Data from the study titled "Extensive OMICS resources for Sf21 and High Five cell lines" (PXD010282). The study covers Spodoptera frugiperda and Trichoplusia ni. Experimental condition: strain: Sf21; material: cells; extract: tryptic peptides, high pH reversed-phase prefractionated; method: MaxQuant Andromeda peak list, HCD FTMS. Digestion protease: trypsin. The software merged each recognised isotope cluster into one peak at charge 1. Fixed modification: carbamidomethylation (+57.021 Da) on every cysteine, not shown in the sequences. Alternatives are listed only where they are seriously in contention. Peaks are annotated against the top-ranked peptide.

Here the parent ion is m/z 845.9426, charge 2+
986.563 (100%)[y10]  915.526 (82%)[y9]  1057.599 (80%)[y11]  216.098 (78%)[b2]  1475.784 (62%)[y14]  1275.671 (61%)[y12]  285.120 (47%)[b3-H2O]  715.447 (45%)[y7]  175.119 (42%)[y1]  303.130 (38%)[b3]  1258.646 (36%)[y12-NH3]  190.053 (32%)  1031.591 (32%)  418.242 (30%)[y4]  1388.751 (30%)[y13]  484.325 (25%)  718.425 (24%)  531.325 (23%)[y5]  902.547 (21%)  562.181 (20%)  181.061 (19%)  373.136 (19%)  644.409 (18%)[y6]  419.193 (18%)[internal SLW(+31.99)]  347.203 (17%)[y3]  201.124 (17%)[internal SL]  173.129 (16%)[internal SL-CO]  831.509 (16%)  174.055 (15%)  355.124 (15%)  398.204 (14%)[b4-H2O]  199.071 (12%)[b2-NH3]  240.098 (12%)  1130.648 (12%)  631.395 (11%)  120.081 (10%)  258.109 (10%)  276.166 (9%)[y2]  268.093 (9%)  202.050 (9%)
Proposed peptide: SQSLW(+31.99)AAAEALLAATR
Posterior probability: 0.90
Chemical formula: C73H119N21O25
Theoretical neutral mass: 1689.8686 Da
Error: +1.2 ppm
Cleavages seen: 13 of 15
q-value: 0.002